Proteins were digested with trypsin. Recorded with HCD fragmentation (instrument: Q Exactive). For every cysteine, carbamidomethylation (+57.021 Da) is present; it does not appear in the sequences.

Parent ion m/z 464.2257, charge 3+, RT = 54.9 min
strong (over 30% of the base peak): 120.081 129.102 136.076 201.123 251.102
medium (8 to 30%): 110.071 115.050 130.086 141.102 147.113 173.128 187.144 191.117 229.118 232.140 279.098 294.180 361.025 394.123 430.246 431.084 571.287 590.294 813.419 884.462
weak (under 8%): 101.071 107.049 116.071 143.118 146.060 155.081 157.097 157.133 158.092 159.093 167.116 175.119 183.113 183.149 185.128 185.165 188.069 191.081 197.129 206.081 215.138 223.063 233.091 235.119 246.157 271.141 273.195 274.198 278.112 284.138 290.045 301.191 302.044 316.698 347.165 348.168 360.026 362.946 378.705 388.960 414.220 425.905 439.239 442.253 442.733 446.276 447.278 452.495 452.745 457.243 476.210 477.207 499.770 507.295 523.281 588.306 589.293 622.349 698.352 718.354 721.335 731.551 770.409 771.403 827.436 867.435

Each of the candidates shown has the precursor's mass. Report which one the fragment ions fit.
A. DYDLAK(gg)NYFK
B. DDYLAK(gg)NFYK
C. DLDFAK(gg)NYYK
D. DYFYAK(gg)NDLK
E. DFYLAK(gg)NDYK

A, i.e. DYDLAK(gg)NYFK. b and y ions with a match: 9 for A, 7 for B, 2 for C, 2 for D and 1 for E.

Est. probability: 99%
Fragment ions: a2 (251.102), internal DL-CO (201.123), imm Y (136.076), y1-H2O (129.102), imm F (120.081), y1 (147.113), y6 (884.462), internal DL (229.118), y4 (571.287), y1-NH3 (130.086), b2 (279.098), b3 (394.123), y2 (294.180), y5 (813.419), internal NY (278.112), y3 (457.243), y6++ (442.733), internal LA-CO (157.133), y6-NH3 (867.435), internal LA (185.128)